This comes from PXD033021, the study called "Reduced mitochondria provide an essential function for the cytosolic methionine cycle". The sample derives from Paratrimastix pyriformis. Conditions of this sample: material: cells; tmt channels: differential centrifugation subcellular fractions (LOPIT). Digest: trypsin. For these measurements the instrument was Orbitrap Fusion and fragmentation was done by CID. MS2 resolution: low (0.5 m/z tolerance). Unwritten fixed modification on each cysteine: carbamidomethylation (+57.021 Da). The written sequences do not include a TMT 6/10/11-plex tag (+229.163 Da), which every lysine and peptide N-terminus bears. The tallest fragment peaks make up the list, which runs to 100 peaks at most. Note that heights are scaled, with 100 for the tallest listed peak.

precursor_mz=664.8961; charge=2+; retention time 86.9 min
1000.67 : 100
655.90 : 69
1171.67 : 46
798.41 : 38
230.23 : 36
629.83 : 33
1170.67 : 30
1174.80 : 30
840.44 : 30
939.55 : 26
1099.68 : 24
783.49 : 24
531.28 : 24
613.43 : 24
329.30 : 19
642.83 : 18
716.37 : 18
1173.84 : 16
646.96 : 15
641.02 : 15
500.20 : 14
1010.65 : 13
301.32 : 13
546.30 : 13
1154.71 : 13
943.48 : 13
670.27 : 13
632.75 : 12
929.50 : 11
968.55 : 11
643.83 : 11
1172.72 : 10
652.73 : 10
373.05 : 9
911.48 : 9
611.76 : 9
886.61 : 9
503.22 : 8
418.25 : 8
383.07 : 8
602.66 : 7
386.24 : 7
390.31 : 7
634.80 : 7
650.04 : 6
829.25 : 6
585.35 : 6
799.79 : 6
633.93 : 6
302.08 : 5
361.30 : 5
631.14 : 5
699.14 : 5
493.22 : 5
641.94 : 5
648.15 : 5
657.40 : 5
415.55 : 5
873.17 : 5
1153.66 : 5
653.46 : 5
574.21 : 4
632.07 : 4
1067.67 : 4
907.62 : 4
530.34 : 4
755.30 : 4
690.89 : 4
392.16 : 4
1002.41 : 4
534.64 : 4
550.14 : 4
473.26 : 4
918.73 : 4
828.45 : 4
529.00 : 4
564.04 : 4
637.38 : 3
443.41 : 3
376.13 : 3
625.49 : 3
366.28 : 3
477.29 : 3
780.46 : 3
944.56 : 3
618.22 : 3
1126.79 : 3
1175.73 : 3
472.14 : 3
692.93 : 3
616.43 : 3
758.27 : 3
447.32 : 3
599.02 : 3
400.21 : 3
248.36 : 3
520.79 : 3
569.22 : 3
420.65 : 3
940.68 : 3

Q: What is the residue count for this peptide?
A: Residue count: 13.

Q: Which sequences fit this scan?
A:
1. VGGGLGLGVAGSR [99%]

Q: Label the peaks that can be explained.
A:
| m/z | ion |
|---|---|
| 301.32 | a1 |
| 329.30 | b1 |
| 386.24 | b2 |
| 390.31 | y4 |
| 443.41 | b3 |
| 500.20 | b4 |
| 546.30 | y6 |
| 585.35 | a5 |
| 613.43 | b5 |
| 655.90 | prec-18(2+) |
| 670.27 | b6 |
| 716.37 | y8 |
| 783.49 | b7 |
| 840.44 | b8 |
| 886.61 | y10 |
| 939.55 | b9 |
| 940.68 | b9 M+1 |
| 943.48 | y11 |
| 944.56 | y11 M+1 |
| 1000.67 | y12 |
| 1010.65 | b10 |
| 1067.67 | b11 |
| 1154.71 | b12 |

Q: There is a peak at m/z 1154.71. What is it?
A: m/z 1154.71, ion b12, the first 12 residues (VGGGLGLGVAGS), charge 1+.